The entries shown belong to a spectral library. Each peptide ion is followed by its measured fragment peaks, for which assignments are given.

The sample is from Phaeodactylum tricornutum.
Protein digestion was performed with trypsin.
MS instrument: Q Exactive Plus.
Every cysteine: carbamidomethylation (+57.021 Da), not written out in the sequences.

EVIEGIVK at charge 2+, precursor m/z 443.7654
  69.070/29
  70.066/146
  72.081/291 V immonium
  74.060/29
  84.045/53 E-H2O immonium
  84.081/76 K-NH3 immonium
  86.060/33
  86.097/999 L/I immonium
  88.039/12
  101.071/18
  102.055/82 a(1)
  110.071/26
  112.087/12
  113.070/13
  115.086/10
  120.080/101
  129.102/143 y(1)-H2O
  130.086/68 y(1)-NH3
  131.081/29
  136.075/85
  138.090/19
  139.086/15
  141.065/11
  141.101/11
  143.117/120 int. GI-CO
  147.112/168 y(1)
  155.117/13
  156.101/25
  157.133/27
  159.075/11 int. EG-CO
  171.112/51 int. GI
  173.127/16
  175.118/84
  183.112/279
  183.146/18
  185.128/16
  185.164/35 int. VI-CO
  187.071/26 int. EG
  201.122/411 a(2)
  204.134/17
  211.106/51 b(2)-H2O
  211.141/12
  213.159/17 int. VI
  215.138/49 int. IE-CO
  221.127/37
  228.170/29 y(2)-H2O
  229.117/101 b(2)
  242.148/10
  243.132/77 int. IE
  246.180/164 y(2)
  249.158/14
  254.148/13
  270.179/17 int. GIV
  272.159/14
  282.143/17 int. IEG-H2O
  296.195/22
  300.154/153 int. IEG
  324.190/25 b(3)-H2O
  326.179/15
  329.707/15 y(6)++
  343.207/40
  359.263/10 y(3)
  371.226/13
  385.242/39
  399.222/29 int. VIEG
  413.237/27 int. IEGI
  416.284/154 y(4)
  472.249/12
  473.249/21
  486.288/16
  527.316/45 y(5)-H2O
  545.326/183 y(5)
  585.333/14
  586.335/27
  630.353/15
  656.367/17
  657.372/48
  658.410/129 y(6)
  715.407/15
  727.403/11
Probability correct: 0.99

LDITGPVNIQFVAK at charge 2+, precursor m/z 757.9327
  110.071/72
  120.081/270 F immonium
  127.087/100 int. GP-CO
  129.102/277 y(1)-H2O
  130.086/118 y(1)-NH3
  136.075/121
  141.066/64 int. TG-H2O
  142.122/58
  143.118/68 int. VA-CO
  147.113/265 y(1)
  155.081/177 int. GP
  157.133/58
  159.076/214 int. TG
  159.091/62
  169.133/264 int. PV-CO
  171.113/63 int. VA
  175.119/116
  183.112/143
  187.072/51
  187.144/225 int. IT-CO
  197.128/205 int. PV
  200.139/96 y(2)-H2O
  201.087/53
  201.123/814 a(2)
  215.139/395 int. IT
  218.149/410 y(2)
  219.150/60
  226.155/65
  228.134/86 int. NI
  229.118/999 b(2)
  242.149/68 int. IQ
  254.150/190 int. GPV
  272.159/94 int. ITG
  276.134/60 int. QF
  285.142/57
  286.139/96
  288.119/61
  296.196/50
  311.170/219 int. PVN
  312.153/193 int. DIT-H2O
  314.207/59 a(3)
  317.218/170 y(3)
  322.186/255
  327.202/91 int. VNI
  330.165/269 int. DIT
  342.202/207 b(3)
  351.166/55
  355.196/60 int. TGPV
  356.192/123 int. NIQ
  368.193/87 int. GPVN
  369.176/331
  375.201/67 int. QFV
  379.204/72
  387.187/282 int. DITG
  396.262/52
  424.260/105
  425.239/98 b(4)-H2O
  443.249/177 b(4)
  452.213/90
  453.279/53
  464.292/283
  481.277/75
  482.265/60
  494.234/57
  500.273/89 b(5)
  503.259/95 int. NIQF
  508.300/268 y(9)++
  536.810/65 y(10)++
  537.309/80 y(10)++ 13C
  551.255/73
  552.311/87 int. PVNIQ
  565.298/101
  574.335/72
  575.321/138 y(5)-NH3
  582.325/73
  592.345/367 y(5)
  602.333/65
  699.380/104 int. PVNIQF
  705.427/212 y(6)
  739.374/69
  741.372/72
  798.406/94
  799.398/70
  819.470/510 y(7)
  838.447/65
  855.472/60
  918.537/128 y(8)
  927.429/65
  928.432/79
  941.454/51
  942.456/58
  998.465/87
  999.470/137
  1015.592/507 y(9)
  1072.613/692 y(10)
  1128.511/49
  1173.660/406 y(11)
  1184.541/78
  1185.541/155
  1286.544/72
Probability correct: 0.99

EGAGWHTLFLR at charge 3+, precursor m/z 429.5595
  93.045/27
  96.045/42
  98.984/60
  101.071/253 int. GA-CO
  102.055/178 a(1)
  110.071/999 H immonium
  112.087/45 R-NH3 immonium
  113.071/53
  115.050/27
  115.087/22
  116.071/37
  120.081/299 F immonium
  129.066/157 int. GA
  129.102/38
  130.065/92
  132.080/167
  136.076/29
  138.066/27
  141.065/234
  147.112/28
  156.113/28
  157.060/44
  158.092/92 y(1)-NH3
  159.091/443 W immonium
  166.061/35
  169.060/363 b(2)-H2O
  170.060/61
  175.118/531 y(1)
  181.060/27
  187.071/39 b(2)
  187.086/58
  187.143/51 int. TL-CO
  193.108/25
  195.087/56
  208.952/38
  211.118/24 int. HT-CO
  212.102/147
  215.139/40 int. TL
  216.113/188 int. GW-CO
  221.103/45 int. HT-H2O
  224.120/28
  233.164/71 int. LF-CO
  234.098/138
  239.113/165 int. HT
  240.097/121 b(3)-H2O
  244.108/105 int. GW
  252.099/32
  255.145/23
  261.159/56 int. LF
  269.122/29
  271.176/107 y(2)-NH3
  272.171/185
  284.154/24
  288.202/207 y(2)
  296.149/24 int. WH-CO
  297.120/23 b(4)-H2O
  307.118/51
  319.673/34
  324.144/174 int. WH
  344.171/29
  353.171/25
  359.027/137
  362.208/32 int. TLF
  363.155/86
  365.633/22
  381.166/156 int. GWH
  383.203/91
  384.728/754 y(6)-H2O++
  393.734/569 y(6)++
  418.244/61 y(3)-NH3
  424.206/34
  433.237/25
  435.270/412 y(3)
  452.202/24 int. AGWH
  464.203/27
  469.256/49
  477.770/67 y(7)-H2O++
  478.262/200 y(7)-NH3++
  481.235/23
  482.212/57 int. GWHT
  483.202/26 b(5)-H2O
  486.773/58 y(7)++
  488.761/65
  497.765/80
  506.278/152 y(8)-H2O++
  515.283/228 y(8)++
  541.796/42 y(9)-H2O++
  548.354/371 y(4)
  550.800/49 y(9)++
  579.312/41 y(10)++
  592.254/25
  605.377/40
  620.256/36 b(6)-H2O
  631.391/69 y(5)-H2O
  649.401/913 y(5)
  659.386/135
  703.290/38
  721.306/39 b(7)-H2O
  768.449/117 y(6)-H2O
  786.459/405 y(6)
Probability correct: 0.99

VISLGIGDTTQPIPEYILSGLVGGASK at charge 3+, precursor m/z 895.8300
  185.165/301 a(2)
  197.127/30
  199.107/234 int. PE-CO
  200.139/35
  201.123/113 int. IS
  211.144/132 int. PI
  212.102/101 int. TQ-H2O
  213.159/215 b(2)
  216.133/29 y(2)-H2O
  227.102/624 int. PE
  227.175/29 int. IL
  229.117/30
  230.113/100 int. TQ
  234.143/119 y(2)
  244.131/36
  249.158/48
  254.149/34
  258.145/100 int. SLG
  282.180/120 b(3)-H2O
  300.191/130 b(3)
  313.149/29
  339.130/41
  339.201/36 int. QPI
  343.233/42
  353.217/113
  357.140/54
  357.213/51 int. SGLV
  362.166/46
  362.204/137 y(4)
  371.228/125 int. ISLG
  390.165/628 int. PEY
  395.264/50 b(4)-H2O
  419.225/411 y(5)
  452.286/154 b(5)-H2O
  461.256/101
  470.301/220 b(5)
  470.759/30
  471.295/39
  475.257/120
  485.198/105
  503.255/229
  518.291/246 y(6)
  534.294/38
  542.289/30
  565.373/38 b(6)-H2O
  583.384/175 b(6)
  588.335/54
  609.284/41
  616.333/105 int. PEYIL
  631.378/116 y(7)
  655.302/31
  673.314/99
  687.376/41 y(14)-NH3++
  688.400/489 y(8)
  695.880/109 y(14)++
  696.386/189
  703.370/45 int. PEYILS
  709.359/32
  714.356/31
  727.364/42
  745.360/34
  755.424/53 b(8)
  757.415/36 y(9)-H2O
  760.388/96
  774.416/33
  775.429/681 y(9)
  782.438/33
  808.422/41
  838.454/39
  845.462/45
  855.431/106
  856.459/161 y(17)-NH3++
  857.479/45
  873.447/160
  879.555/47
  883.460/34
  888.514/589 y(10)
  921.495/43
  939.514/56 b(10)-H2O
  955.495/53
  957.524/36 b(10)
  972.514/135
  973.531/50
  974.548/40
  986.507/29
  1001.596/243 y(11)
  1006.558/31
  1050.553/42
  1067.577/186 b(11)-H2O
  1084.570/43
  1085.589/294 b(11)
  1164.664/242 y(12)
  1277.703/58 b(13)-H2O
  1294.713/40
  1295.716/112 b(13)
  1372.730/46 y(14)-H2O
  1390.756/999 y(14)
  1600.896/39 y(16)
  2442.166/30
  2484.703/34
Probability correct: 0.99

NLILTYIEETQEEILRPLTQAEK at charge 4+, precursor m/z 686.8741
  197.128/91 int. LT-H2O
  198.087/126
  199.180/234 int. LI-CO
  200.139/999 a(2)
  201.123/117
  201.139/63
  213.085/63
  215.138/108 int. LT
  216.096/90
  227.174/88 int. LI
  228.133/731 b(2)
  229.116/63
  230.112/88 int. TQ
  237.123/265 int. TY-CO
  240.135/68
  243.134/85 int. IE
  249.160/136
  258.143/114 y(2)-H2O
  265.119/114 int. TY
  270.146/67
  276.155/126 y(2)
  284.138/115
  296.196/79
  310.212/115
  312.133/242
  324.192/122 b(3)-NH3
  329.184/128 y(3)-H2O
  341.148/64
  341.217/480 b(3)
  347.190/98 y(3)
  356.072/69
  395.231/74
  424.257/69
  442.264/89
  446.227/65
  474.235/100
  512.299/64
  585.343/84
  587.316/88
  598.301/101
  649.373/277 y(11)++
  662.343/108
  709.391/78
  713.894/460 y(12)++
  714.342/26
  715.389/71
  769.416/100
  770.432/88
  777.922/105 y(13)++
  778.423/140 y(13)++ 13C
  786.431/332 y(7)
  786.499/41
  828.450/394 y(14)++
  884.459/234 y(15)-NH3++
  892.967/230 y(15)++
  893.472/283 y(15)++ 13C
  914.544/91
  927.480/84
  942.536/109 y(8)
  947.480/252
  948.482/389 y(16)-H2O++
  957.488/345 y(16)++
  957.901/32
  958.983/78
  1014.040/88 y(17)++
  1015.030/84
Probability correct: 0.99